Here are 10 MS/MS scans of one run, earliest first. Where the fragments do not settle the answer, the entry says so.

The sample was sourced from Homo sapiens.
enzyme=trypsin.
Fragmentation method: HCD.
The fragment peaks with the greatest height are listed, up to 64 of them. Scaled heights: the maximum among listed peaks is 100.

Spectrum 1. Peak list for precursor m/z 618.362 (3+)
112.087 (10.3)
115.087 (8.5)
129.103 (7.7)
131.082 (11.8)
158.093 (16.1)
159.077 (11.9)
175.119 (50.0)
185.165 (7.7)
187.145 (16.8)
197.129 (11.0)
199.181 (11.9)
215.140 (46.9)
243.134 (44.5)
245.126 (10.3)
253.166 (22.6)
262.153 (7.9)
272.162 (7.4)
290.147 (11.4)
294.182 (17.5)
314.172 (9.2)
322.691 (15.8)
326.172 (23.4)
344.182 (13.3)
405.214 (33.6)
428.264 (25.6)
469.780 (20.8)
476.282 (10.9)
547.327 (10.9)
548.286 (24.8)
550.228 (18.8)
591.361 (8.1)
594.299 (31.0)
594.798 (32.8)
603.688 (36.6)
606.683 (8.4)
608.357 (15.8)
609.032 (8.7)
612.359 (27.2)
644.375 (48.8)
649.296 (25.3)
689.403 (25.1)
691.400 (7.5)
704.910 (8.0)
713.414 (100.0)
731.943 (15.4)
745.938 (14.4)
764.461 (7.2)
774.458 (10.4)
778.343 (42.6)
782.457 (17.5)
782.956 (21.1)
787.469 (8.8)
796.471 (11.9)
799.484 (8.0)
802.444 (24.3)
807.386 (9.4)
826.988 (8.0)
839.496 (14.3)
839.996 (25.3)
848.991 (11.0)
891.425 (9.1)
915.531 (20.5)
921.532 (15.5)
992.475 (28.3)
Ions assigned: {"y1+ +R": 175.119, "y2+ +S": 262.153, "y4+ +LT": 476.282, "y5+ +A": 547.327, "y6+ +P": 644.375, "y6++": 322.691, "y8+ +GT": 802.444, "y9+ +L": 915.531, "y14++": 713.414, "b2+ +SA": 159.077, "b3+ +L": 272.162, "b4+ +R": 428.264, "b8+": 782.457, "b9++ +R": 469.780, "b14++": 689.403, "b15++ +L": 745.938, "b16++ +T": 796.471, "b17++ +S": 839.996, "y1-NH3+": 158.093, "y2-NH3+": 245.126, "y15-NH3++": 782.956, "y16-NH3++": 839.496, "b9-NH3+": 921.532, "b16-H2O++": 787.469, "a2+": 131.082, "precursor-H2O+++": 612.359, "internal LT-CO": 187.145, "internal LT-H2O": 197.129, "internal LT": 215.140, "immonium R-NH3": 112.087}
Potential peptides:
1) SALRPSGLRLGTPALTSR: firm
Cleavages seen: 12 of 17

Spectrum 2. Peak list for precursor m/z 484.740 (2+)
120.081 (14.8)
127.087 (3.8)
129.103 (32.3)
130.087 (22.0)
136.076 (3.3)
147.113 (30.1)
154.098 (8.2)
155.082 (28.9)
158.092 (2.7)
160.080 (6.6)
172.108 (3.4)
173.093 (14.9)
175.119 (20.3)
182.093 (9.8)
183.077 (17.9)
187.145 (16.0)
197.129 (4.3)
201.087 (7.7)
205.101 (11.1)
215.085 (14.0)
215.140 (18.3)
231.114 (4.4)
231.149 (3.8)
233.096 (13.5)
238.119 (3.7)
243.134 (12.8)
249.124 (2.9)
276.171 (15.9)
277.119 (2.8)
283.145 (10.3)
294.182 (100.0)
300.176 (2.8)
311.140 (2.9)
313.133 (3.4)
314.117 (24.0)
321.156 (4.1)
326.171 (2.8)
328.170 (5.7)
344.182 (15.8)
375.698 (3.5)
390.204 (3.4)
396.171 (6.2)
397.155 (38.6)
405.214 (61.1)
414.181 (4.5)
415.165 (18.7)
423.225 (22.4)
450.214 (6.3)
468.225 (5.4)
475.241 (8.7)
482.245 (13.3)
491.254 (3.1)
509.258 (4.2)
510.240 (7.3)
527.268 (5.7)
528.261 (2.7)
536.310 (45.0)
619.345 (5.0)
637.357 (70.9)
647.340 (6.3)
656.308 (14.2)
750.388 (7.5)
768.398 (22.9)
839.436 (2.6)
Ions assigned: {"y1+ +K": 147.113, "y2+ +F": 294.182, "y3+ +E": 423.225, "y4+ +L": 536.310, "y5+ +T": 637.357, "y6+ +M": 768.398, "y7+ +A": 839.436, "y1-H2O+": 129.103, "y1-NH3+": 130.087, "y2-H2O+": 276.171, "y3-H2O+": 405.214, "y5-H2O+": 619.345, "y6-H2O+": 750.388, "y6-H2O++": 375.698, "b2-H2O+": 182.093, "b2-NH3+": 183.077, "b3-H2O+": 313.133, "b3-NH3+": 314.117, "b4-H2O+": 414.181, "b4-NH3+": 415.165, "b5-H2O+": 527.268, "b6-H2O+": 656.308, "a2+": 172.108, "precursor-H2O++": 475.241, "internal TL-CO": 187.145, "internal TL-H2O": 197.129, "internal MT-CO": 205.101, "internal MT-H2O": 215.085, "internal TL": 215.140, "internal MT": 233.096, "internal LE": 243.134, "internal EF-CO": 249.124, "internal EF": 277.119, "internal TLE-H2O": 326.171, "internal TLE": 344.182, "internal LEF": 390.204, "internal TLEF": 491.254, "immonium F": 120.081}
Potential peptides:
1) QAMTLEFK isolated at M+1: tentative
2) Q(deam)AMTLEFK: speculative

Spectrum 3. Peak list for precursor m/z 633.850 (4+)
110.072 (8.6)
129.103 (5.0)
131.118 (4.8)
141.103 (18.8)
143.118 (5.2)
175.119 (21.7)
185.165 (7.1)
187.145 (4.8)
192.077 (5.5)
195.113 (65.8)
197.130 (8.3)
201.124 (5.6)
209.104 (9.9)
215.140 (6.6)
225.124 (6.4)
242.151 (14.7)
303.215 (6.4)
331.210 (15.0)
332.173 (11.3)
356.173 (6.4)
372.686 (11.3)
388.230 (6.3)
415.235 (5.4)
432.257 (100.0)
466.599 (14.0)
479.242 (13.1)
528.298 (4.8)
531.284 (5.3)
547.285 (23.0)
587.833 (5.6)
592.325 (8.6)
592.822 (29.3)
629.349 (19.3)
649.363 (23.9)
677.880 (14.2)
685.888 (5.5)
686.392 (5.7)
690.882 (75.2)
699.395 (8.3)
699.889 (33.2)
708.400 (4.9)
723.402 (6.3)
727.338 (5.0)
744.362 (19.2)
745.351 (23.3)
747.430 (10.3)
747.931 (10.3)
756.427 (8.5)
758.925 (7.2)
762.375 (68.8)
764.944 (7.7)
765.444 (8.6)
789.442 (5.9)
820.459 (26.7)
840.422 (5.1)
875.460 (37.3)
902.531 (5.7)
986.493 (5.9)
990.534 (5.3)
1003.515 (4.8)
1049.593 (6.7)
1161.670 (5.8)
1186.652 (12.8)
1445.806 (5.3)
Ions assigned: {"y1+ +R": 175.119, "y3+ +GV": 331.210, "y4+ +T": 432.257, "y5+ +D": 547.285, "y7+ +QS": 762.375, "y8+ +I": 875.460, "y9+ +Q": 1003.515, "y4-NH3+": 415.235, "y7-H2O+": 744.362, "y7-NH3+": 745.351, "y7-H2O++": 372.686, "y9-NH3+": 986.493, "b2-H2O+": 195.113, "b3-H2O+": 332.173, "b4-H2O+": 479.242, "b5-H2O+": 592.325, "b9-H2O++": 528.298, "b10-H2O++": 592.822, "b11-H2O++": 649.363, "b12-H2O++": 699.889, "b13-H2O++": 756.427, "b14-H2O++": 820.459, "precursor-H2O++++": 629.349, "internal LT-CO": 187.145, "internal LT-H2O": 197.130, "internal AH": 209.104, "internal LT": 215.140, "internal LQ": 242.151, "internal AHF": 356.173, "immonium H": 110.072}
Potential peptides:
1) (ac)-VAHFIHRGIELTLQIQSDTGVR: good
Cleavages seen: 7 of 21

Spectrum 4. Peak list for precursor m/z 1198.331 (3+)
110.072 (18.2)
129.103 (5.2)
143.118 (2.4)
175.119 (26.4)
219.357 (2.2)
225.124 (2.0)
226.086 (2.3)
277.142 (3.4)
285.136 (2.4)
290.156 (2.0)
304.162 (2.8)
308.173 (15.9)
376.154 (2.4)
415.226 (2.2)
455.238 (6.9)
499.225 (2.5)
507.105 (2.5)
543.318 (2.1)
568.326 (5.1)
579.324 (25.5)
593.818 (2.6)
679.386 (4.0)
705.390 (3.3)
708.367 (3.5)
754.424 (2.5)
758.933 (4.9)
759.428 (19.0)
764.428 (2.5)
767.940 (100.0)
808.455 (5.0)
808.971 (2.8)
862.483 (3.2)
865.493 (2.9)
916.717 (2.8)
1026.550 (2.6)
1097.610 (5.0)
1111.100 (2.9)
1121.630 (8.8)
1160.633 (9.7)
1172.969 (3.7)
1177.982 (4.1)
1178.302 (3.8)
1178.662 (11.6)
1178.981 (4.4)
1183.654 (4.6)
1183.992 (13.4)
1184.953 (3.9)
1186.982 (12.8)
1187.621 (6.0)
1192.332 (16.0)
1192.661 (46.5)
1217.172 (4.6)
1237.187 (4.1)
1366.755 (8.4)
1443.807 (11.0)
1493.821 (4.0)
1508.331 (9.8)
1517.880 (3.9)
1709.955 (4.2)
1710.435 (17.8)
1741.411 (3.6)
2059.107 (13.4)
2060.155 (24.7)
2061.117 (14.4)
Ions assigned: {"y1+ +R": 175.119, "y2+ +E": 304.162, "y4+ +FK": 579.324, "y5+ +E": 708.367, "y9+": 1121.630, "y13++": 767.940, "y21++": 1217.172, "y24++ +GIE": 1366.755, "b3+ +VAH": 308.173, "b4+ +F": 455.238, "b5+ +I": 568.326, "b6+ +H": 705.390, "b10+": 1160.633, "b14++": 808.455, "b18+": 2059.107, "b30++": 1709.955, "y3-NH3+": 415.226, "y13-H2O++": 758.933, "y13-NH3++": 759.428, "b3-H2O+": 290.156, "a2+": 143.118, "precursor-H2O+++": 1192.332, "precursor-NH3+++": 1192.661, "internal HF": 285.136, "immonium H": 110.072}
Potential peptides:
1) VAHFIHRGIELTLQIQSDTGVRATLKEFKER: good
Cleavages seen: 13 of 30

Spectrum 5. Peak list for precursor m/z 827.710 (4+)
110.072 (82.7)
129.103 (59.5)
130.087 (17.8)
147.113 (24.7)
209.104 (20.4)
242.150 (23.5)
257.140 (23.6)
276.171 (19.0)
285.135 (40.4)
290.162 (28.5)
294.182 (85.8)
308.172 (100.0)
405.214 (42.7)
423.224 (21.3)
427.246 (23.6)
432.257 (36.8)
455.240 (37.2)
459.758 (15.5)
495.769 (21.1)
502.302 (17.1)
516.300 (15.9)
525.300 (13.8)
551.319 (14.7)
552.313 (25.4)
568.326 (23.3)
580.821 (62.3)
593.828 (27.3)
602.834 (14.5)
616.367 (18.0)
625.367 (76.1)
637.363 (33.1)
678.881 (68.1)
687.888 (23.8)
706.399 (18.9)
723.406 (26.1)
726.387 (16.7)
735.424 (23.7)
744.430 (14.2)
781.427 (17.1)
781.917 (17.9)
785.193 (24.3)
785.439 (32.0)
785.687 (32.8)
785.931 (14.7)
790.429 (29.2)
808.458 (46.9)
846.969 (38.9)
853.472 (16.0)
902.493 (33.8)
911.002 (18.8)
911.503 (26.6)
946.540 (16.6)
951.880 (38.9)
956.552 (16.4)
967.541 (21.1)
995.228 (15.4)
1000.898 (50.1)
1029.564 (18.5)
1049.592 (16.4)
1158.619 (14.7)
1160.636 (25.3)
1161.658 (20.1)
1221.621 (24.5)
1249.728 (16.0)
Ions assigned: {"y1+ +K": 147.113, "y2+ +F": 294.182, "y3+ +E": 423.224, "y4+ +K": 551.319, "y11+": 1249.728, "y11++": 625.367, "y14++ +QSD": 790.429, "y15++ +I": 846.969, "y16++ +Q": 911.002, "y17++ +L": 967.541, "y25+++": 951.880, "y26+++ +F": 1000.898, "y27++++ +H": 785.193, "b3+ +VAH": 308.172, "b4+ +F": 455.240, "b5+ +I": 568.326, "b8++ +HRG": 459.758, "b9++ +I": 516.300, "b10+ +E": 1160.636, "b10++": 580.821, "b11++ +L": 637.363, "b12++ +T": 687.888, "b13++ +L": 744.430, "b14++ +Q": 808.458, "b21++": 1158.619, "y1-H2O+": 129.103, "y1-NH3+": 130.087, "y2-H2O+": 276.171, "y3-H2O+": 405.214, "y11-H2O++": 616.367, "y14-H2O++": 781.427, "y14-NH3++": 781.917, "y16-NH3++": 902.493, "b3-H2O+": 290.162, "b12-H2O++": 678.881, "b13-H2O++": 735.424, "a4+": 427.246, "internal AH": 209.104, "internal LQ": 242.150, "internal HF-CO": 257.140, "internal HF": 285.135, "immonium H": 110.072, "y27++++ isotope": 785.439, "y27++++ 2nd isotope": 785.687, "y27++++ 3rd isotope": 785.931, "y16++ isotope": 911.503}
Potential peptides:
1) VAHFIHRGIELTLQIQSDTGVRATLKEFK: firm
Cleavages seen: 18 of 28

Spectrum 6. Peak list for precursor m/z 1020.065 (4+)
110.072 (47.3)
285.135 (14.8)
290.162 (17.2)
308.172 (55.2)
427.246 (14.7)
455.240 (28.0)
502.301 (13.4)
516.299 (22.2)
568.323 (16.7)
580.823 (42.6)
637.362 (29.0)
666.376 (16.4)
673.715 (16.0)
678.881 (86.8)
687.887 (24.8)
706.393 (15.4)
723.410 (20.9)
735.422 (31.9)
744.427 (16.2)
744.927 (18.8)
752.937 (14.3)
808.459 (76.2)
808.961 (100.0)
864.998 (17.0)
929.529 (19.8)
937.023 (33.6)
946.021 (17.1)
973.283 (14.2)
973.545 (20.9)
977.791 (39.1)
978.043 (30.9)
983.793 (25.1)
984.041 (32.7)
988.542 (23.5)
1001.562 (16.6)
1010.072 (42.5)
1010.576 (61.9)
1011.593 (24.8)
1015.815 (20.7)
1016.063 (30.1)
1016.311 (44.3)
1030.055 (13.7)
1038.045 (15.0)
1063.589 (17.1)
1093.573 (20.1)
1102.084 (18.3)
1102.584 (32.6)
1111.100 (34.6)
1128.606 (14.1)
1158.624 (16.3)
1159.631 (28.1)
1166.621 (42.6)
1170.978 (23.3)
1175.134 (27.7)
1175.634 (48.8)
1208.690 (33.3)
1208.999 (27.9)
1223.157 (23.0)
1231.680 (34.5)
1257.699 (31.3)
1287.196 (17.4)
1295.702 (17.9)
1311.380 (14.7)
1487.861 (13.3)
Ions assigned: {"y9+": 1063.589, "y18++": 1010.072, "y18+++": 673.715, "y20++ +SD": 1111.100, "y21++ +Q": 1175.134, "y22++ +I": 1231.680, "y23++ +Q": 1295.702, "b3+ +VAH": 308.172, "b4+ +F": 455.240, "b5+ +I": 568.323, "b9++": 516.299, "b10++ +E": 580.823, "b11++ +L": 637.362, "b12++ +T": 687.887, "b13+ +L": 1487.861, "b13++": 744.427, "b14++ +Q": 808.459, "b15++ +I": 864.998, "b18++ +QSD": 1030.055, "b21++ +TGV": 1158.624, "y18-NH3++": 1001.562, "y20-NH3++": 1102.584, "y21-NH3++": 1166.621, "y22-NH3++": 1223.157, "y23-NH3++": 1287.196, "b3-H2O+": 290.162, "b12-H2O++": 678.881, "b13-H2O++": 735.422, "a4+": 427.246, "precursor-NH3++++": 1015.815, "internal HF": 285.135, "immonium H": 110.072, "b13++ isotope": 744.927, "b14++ isotope": 808.961, "y18++ isotope": 1010.576, "precursor-NH3++++ isotope": 1016.063, "precursor-NH3++++ 2nd isotope": 1016.311, "y21++ isotope": 1175.634}
Potential peptides:
1) VAHFIHRGIELTLQIQSDTGVRATLKEFKERLAGDK: good
Cleavages seen: 14 of 35

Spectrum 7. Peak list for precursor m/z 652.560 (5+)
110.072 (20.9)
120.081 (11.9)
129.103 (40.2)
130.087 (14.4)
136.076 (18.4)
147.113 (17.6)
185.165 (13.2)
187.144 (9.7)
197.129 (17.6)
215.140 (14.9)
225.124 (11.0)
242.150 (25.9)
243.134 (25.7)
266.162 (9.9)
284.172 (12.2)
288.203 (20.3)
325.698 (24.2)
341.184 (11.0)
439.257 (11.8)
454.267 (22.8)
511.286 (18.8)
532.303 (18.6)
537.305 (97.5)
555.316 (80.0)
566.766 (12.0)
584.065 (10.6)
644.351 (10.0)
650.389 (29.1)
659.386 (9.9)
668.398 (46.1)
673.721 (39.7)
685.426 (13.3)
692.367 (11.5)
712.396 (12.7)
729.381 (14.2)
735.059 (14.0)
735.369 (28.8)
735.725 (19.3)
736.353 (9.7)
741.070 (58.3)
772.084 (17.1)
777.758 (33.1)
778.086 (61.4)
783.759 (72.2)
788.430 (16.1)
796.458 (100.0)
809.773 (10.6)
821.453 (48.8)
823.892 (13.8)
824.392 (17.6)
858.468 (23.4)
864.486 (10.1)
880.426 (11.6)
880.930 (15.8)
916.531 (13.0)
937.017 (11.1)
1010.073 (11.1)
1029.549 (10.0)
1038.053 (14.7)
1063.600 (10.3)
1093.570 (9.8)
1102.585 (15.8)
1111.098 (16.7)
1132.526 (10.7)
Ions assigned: {"y1+ +K": 147.113, "y6+": 659.386, "y7+ +E": 788.430, "y8+ +K": 916.531, "y9+ +F": 1063.600, "y9++": 532.303, "y18++": 1010.073, "y18+++": 673.721, "y20++ +SD": 1111.098, "y20+++": 741.070, "y21+++ +Q": 783.759, "y22+++ +I": 821.453, "y1-H2O+": 129.103, "y1-NH3+": 130.087, "y20-NH3++": 1102.585, "internal LAG": 242.150, "immonium F": 120.081}
Potential peptides:
1) (ac)-GIELTLQIQSDTGVRATLKEFKERLAGDK: good
Cleavages seen: 9 of 28

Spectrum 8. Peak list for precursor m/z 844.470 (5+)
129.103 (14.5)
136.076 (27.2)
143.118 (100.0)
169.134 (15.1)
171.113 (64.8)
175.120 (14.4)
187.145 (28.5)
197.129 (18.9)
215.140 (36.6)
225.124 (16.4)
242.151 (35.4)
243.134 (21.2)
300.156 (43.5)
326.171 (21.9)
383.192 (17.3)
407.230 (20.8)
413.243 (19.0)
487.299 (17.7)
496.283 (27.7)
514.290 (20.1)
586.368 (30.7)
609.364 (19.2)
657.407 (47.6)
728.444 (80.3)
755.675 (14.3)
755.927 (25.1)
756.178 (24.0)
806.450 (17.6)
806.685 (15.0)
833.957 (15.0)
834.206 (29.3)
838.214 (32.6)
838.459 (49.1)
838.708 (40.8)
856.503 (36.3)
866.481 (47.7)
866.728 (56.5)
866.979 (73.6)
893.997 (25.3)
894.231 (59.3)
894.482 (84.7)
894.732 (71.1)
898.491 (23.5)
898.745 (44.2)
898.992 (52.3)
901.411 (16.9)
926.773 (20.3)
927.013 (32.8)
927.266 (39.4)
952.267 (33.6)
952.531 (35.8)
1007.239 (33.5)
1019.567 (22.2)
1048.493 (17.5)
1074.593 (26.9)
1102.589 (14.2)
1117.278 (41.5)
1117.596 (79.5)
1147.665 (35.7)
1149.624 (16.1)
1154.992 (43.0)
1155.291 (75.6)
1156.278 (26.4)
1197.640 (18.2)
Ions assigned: {"y1+ +R": 175.120, "y4+ +QAL": 487.299, "y5+ +V": 586.368, "y6+ +A": 657.407, "y7+ +A": 728.444, "y8+ +Q": 856.503, "y9+ +Y": 1019.567, "y10+ +K": 1147.665, "y27+++": 1007.239, "y29+++ +SD": 1074.593, "y30+++ +Q": 1117.278, "b2+ +GI": 171.113, "b3+ +E": 300.156, "b4+ +L": 413.243, "b5+ +T": 514.290, "b15++": 806.450, "b5-H2O+": 496.283, "b6-H2O+": 609.364, "a2+": 143.118, "internal LAG": 242.151, "immonium Y": 136.076}
Potential peptides:
1) GIELTLQIQSDTGVRATLKEFKERLAGDKYQAAVQALR isolated at M+1: good
Cleavages seen: 16 of 37

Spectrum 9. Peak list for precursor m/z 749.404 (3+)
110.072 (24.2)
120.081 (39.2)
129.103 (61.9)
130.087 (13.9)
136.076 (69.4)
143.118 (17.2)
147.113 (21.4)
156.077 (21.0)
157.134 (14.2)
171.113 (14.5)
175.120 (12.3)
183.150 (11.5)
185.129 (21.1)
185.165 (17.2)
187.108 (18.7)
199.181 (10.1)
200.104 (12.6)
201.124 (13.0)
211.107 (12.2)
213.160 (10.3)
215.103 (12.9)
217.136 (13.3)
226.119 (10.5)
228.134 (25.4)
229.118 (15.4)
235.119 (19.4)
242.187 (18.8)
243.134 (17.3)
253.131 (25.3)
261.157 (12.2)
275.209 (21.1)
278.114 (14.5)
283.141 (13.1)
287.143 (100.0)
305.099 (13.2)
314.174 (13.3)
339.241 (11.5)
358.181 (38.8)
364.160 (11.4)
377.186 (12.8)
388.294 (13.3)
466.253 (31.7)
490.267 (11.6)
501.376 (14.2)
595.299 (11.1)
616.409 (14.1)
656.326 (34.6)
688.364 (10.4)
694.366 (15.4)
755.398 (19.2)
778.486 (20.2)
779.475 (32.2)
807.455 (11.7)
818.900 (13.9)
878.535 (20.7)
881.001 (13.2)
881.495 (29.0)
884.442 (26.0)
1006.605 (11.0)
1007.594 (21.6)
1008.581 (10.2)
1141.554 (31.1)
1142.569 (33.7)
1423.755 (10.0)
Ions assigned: {"y1+ +K": 147.113, "y2+ +K": 275.209, "y3+ +I": 388.294, "y4+ +I": 501.376, "y6+ +YN": 778.486, "y8+ +EV": 1006.605, "y15++": 881.001, "b2+ +(ac)-ML": 287.143, "b3+ +A": 358.181, "b10+": 1141.554, "y1-H2O+": 129.103, "y1-NH3+": 130.087, "b7-NH3+": 807.455, "internal PLK": 339.241, "internal VYN": 377.186, "internal VYNI": 490.267, "internal PLKDSD": 656.326, "immonium Y": 136.076}
Potential peptides:
1) (ac)-MLAQPLKDSDVEVYNIIKK: good
Cleavages seen: 10 of 18

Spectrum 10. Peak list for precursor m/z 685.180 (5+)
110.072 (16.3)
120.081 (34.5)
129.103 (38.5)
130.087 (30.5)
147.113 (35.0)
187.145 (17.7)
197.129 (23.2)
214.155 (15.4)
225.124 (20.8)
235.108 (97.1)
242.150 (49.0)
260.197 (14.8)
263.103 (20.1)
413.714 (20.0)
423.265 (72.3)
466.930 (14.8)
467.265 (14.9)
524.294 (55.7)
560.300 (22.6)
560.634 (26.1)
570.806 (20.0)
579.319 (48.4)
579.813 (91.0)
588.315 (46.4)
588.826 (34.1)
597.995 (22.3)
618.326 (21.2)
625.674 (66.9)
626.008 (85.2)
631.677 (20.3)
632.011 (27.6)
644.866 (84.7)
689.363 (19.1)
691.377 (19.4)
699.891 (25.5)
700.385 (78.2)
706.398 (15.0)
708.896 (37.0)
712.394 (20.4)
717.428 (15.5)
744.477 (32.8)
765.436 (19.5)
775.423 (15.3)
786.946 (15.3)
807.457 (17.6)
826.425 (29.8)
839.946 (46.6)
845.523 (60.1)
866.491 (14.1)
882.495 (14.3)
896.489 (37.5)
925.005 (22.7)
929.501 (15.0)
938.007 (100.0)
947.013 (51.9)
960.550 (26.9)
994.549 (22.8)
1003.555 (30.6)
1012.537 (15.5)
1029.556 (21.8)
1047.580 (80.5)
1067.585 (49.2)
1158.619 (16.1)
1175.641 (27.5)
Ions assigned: {"y1+ +K": 147.113, "y2+ +L": 260.197, "y7+": 744.477, "y8+ +T": 845.523, "y8++": 423.265, "y9+ +D": 960.550, "y10+ +S": 1047.580, "y10++": 524.294, "y11+ +Q": 1175.641, "y12++ +I": 644.866, "y13++ +Q": 708.896, "y14++ +L": 765.436, "b2+ +DF": 263.103, "b5+ +QKV": 618.326, "b6+ +A": 689.363, "b7+ +H": 826.425, "b7++": 413.714, "b13++": 775.423, "b14++ +E": 839.946, "b14+++": 560.300, "b15++ +L": 896.489, "b15+++": 597.995, "b16++ +T": 947.013, "b16+++": 631.677, "b17++ +L": 1003.555, "b18++ +Q": 1067.585, "y1-H2O+": 129.103, "y1-NH3+": 130.087, "y11-NH3+": 1158.619, "y11-H2O++": 579.319, "y11-NH3++": 579.813, "y13-H2O++": 699.891, "y13-NH3++": 700.385, "b16-H2O++": 938.007, "b17-H2O++": 994.549, "a2+": 235.108, "internal LQ-CO": 214.155, "internal LQ": 242.150, "immonium H": 110.072, "immonium F": 120.081, "b14+++ isotope": 560.634, "b16+++ isotope": 632.011}
Potential peptides:
1) DFQKVAHFIHRGIELTLQIQSDTGVRATLK: firm
Cleavages seen: 17 of 29